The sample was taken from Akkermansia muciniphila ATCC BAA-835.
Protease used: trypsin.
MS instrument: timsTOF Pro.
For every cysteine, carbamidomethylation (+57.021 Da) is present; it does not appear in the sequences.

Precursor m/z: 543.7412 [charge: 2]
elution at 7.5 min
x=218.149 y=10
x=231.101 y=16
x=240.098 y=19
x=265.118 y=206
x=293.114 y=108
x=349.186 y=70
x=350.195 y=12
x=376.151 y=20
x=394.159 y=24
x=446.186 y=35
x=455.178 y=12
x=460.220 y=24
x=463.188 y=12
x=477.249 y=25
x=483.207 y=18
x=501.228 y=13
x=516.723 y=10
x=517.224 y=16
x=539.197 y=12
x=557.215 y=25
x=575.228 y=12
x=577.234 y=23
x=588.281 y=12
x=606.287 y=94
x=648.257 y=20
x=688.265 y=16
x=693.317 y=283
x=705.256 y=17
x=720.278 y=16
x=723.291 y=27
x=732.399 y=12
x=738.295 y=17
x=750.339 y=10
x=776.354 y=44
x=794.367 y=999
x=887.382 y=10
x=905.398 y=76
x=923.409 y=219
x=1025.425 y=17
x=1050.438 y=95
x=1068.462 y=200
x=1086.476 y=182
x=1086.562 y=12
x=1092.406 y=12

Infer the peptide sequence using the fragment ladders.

Neutral mass 1085.468 Da (precursor m/z 543.7412, 2+).

We read the y series from the C-terminus, starting from water plus a proton (19.018):
y2 218.149: +199.131 = maybe A + K; order not shown
y3 349.186: +131.037 = M
y4 477.249: +128.063 = Q
y5 606.287: +129.038 = E
y6 693.317: +87.030 = S
y7 794.367: +101.050 = T
y8 923.409: +129.042 = E
MH+ minus the last y ion: 163.07 = Y

b series, N-terminal end first, starting from the mass of a proton (1.007):
b2 293.114: +292.107 = maybe E + Y; order not shown
b3 394.159: +101.045 = T
b? 738.295: +344.136 = a gap of unknown composition
Delta mass, final b ion to full peptide (MH+ minus water): 330.17 = a gap of unknown composition

Putting the steps together: YETSEQM[199.131 Da]. This is not a full sequence.

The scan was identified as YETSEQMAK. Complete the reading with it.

The gap of 199.131 is AK, calculated 199.132.
Whole peptide: calculated 1085.470 Da, measured 1085.468.

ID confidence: 99%
Interpreted peaks: 218.149 y2 | 265.118 a2 | 293.114 b2 | 349.186 y3 | 376.151 b3-H2O | 394.159 b3 | 446.186 internal TSEQ | 460.220 y4-NH3 | 463.188 b4-H2O | 477.249 y4 | 588.281 y5-H2O | 606.287 y5 | 693.317 y6 | 720.278 b6-H2O | 738.295 b6 | 776.354 y7-H2O | 794.367 y7 | 905.398 y8-H2O | 923.409 y8 | 1086.476 parent